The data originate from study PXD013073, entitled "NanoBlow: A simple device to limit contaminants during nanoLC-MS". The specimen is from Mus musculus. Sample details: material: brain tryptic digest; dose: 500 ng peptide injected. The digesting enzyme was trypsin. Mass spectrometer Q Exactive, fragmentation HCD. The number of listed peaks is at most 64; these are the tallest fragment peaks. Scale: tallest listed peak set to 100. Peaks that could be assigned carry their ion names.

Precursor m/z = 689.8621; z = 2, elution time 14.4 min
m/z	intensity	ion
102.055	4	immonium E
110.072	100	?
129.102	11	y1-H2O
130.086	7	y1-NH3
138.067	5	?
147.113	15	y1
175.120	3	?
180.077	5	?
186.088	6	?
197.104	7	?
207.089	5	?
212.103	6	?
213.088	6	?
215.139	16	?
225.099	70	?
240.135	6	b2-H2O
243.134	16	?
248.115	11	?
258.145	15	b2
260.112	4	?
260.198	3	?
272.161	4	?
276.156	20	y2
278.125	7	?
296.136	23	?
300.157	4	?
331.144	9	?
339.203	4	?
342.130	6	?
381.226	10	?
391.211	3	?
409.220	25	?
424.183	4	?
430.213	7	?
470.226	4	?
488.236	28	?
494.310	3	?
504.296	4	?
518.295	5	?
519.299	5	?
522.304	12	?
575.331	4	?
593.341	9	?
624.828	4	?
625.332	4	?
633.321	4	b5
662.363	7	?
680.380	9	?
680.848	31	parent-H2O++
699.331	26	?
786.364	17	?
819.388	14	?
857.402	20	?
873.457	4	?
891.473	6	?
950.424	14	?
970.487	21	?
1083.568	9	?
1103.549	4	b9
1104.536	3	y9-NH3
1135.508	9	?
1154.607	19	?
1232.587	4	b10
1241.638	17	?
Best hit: KEDFLLLEDEK (confidence 90%)
Chemical formula: C62H99N13O22; Calculated mass: 1377.7028 Da; Matched intensity: 16%; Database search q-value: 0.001; Taxon: Mus musculus; Measured neutral mass: 1377.710 Da
Probably co-isolated: LEGQMGEDGNSIK (2+, m/z 689.32): 243.134 (b2); 260.198 (y2); 300.157 (b3); 518.295 (y5); 819.388 (y8); 950.424 (y9); 1135.508 (y11)